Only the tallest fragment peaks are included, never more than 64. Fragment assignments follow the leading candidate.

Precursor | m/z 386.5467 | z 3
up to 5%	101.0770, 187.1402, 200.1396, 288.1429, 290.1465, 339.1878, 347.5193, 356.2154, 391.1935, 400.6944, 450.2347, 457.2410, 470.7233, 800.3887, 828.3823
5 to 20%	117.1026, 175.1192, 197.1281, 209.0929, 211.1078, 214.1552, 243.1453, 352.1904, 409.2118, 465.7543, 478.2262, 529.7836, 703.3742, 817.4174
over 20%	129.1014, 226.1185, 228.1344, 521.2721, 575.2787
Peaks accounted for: [(175.1192, "y1"), (290.1465, "y2"), (391.1935, "y3"), (478.2262, "y4"), (575.2787, "y5"), (288.1429, "y5 2+"), (703.3742, "y6"), (352.1904, "y6 2+"), (817.4174, "y7"), (409.2118, "y7 2+"), (465.7543, "y8 2+"), (529.7836, "y9 2+"), (228.1344, "b2"), (800.3887, "y7-NH3"), (400.6944, "y7-NH3 2+"), (457.2410, "y8-NH3 2+"), (521.2721, "y9-NH3 2+"), (211.1078, "b2-NH3"), (200.1396, "a2"), (243.1453, "internal-NK")]
Possible sequences:
- VQINKPSTDR | almost certain, 99%
Formula: C48H84N16O17; Theoretical neutral mass: 1156.6200 Da; Precursor mass error: -1.5 ppm; Matched intensity: 71%; Backbone bonds with an ion: 9 of 9; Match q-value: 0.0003; Precursor neutral mass: 1156.618 Da

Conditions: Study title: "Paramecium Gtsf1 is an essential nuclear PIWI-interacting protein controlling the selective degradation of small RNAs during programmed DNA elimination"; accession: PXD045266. Species: Paramecium triaurelia. Recorded for this sample: strain: 51; material: whole cells; time: about 1.5 h before onset of autogamy; extract: anti-FLAG immunoprecipitation. Proteins were proteolysed with trypsin. Measured on LTQ Orbitrap Elite.